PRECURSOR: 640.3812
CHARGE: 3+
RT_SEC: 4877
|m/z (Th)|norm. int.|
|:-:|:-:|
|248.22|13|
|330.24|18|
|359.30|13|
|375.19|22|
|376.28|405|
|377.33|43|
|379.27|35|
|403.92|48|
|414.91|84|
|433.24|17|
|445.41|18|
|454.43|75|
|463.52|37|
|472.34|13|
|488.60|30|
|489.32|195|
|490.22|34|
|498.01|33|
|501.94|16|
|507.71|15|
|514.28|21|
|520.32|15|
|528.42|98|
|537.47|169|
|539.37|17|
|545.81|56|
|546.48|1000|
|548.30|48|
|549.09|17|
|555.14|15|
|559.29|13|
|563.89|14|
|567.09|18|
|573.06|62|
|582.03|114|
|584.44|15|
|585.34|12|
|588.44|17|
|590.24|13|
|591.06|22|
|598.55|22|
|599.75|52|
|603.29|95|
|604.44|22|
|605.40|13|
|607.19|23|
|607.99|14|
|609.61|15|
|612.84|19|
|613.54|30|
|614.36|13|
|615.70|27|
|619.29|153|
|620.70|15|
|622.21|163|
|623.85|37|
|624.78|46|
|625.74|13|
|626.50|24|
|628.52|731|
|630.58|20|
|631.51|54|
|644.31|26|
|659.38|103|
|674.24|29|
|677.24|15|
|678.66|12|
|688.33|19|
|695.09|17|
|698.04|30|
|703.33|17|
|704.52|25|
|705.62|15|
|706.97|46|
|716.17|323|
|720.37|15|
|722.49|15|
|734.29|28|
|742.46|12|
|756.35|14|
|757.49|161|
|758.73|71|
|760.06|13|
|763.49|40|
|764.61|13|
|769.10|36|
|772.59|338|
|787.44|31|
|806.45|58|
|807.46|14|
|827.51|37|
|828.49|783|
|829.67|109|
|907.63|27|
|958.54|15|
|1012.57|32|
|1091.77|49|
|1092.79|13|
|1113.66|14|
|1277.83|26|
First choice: [TMT6plex]-EITALAPSTM[Oxidation]K[Acetyl]IK[TMT6plex]
Chance of being right: 99%
Modified residues: a TMT 6/10/11-plex tag on the N-terminus, oxidation on M10, acetylation on K11 and a TMT 6/10/11-plex tag on K13
Matched intensity: 59%
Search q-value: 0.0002
Measured neutral mass: 1918.122 Da
Assigned peaks: 376.28 y1 | 377.33 y1 isotope | 403.92 y4 2+ | 414.91 b6 2+ | 489.32 y2 | 490.22 y2 isotope | 537.47 y7-H2O 2+ | 546.48 y7 2+ | 548.30 b9-H2O 2+ | 582.03 y8 2+ | 622.21 b10-H2O 2+ or b10-NH3 2+ | 644.31 b4 | 659.38 y3 | 716.17 b11 2+ | 757.49 b5 | 772.59 b12 2+ | 806.45 y4 | 807.46 y4 isotope | 828.49 b6 | 829.67 b6 isotope | 1012.57 b8

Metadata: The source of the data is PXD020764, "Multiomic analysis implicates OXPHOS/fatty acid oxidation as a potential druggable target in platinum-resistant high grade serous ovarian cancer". The sample is from Homo sapiens. Experimental condition: material: cells; health: high grade serous ovarian cancer; extract: acetyl-lysine peptide enrichment (acetylome); multiplexed conditions: cell line pairs (platinum-sensitive and resistant), carboplatin 8 h, 24 h or vehicle, plus bridge channel. Proteins were digested with trypsin. Setup: Orbitrap Fusion, CID. MS2 resolution: low (0.5 m/z tolerance).